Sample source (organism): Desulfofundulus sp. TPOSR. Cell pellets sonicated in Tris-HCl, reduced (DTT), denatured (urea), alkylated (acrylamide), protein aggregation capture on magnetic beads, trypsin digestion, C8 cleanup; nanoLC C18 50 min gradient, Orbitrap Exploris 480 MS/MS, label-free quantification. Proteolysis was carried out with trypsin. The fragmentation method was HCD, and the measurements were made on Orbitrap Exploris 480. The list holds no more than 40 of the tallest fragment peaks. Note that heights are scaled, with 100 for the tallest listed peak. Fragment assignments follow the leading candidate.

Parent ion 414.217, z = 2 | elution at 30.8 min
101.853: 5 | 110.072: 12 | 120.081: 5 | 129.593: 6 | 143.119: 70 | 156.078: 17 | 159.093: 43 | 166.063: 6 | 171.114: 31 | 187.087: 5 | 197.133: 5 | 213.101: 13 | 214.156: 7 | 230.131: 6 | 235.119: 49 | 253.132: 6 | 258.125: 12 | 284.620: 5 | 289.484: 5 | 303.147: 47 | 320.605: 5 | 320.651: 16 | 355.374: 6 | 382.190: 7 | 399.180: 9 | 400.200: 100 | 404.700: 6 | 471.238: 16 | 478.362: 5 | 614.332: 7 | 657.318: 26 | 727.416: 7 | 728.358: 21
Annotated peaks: 303.147 [y2]; 400.200 [y3]; 471.238 [y4]; 657.318 [y5]; 728.358 [y6]; 171.114 [b2]; 382.190 [y3-18]; 143.119 [a2]; 230.131 [internal-AW-28]; 235.119 [internal-PH]; 258.125 [internal-AW]; 110.072 [H immonium]; 120.081 [F immonium]; 159.093 [W immonium]
Rank 1: VAWAPHF
Confidence: secure, 99%
Modified residues: none
Calculated mass: 826.4126 Da
Source protein: Maltodextrin phosphorylase (SAMN02745219_00188, A0A1M6AL29)
Protein positions: 861-867
Peptide ends: one end was not made by the enzyme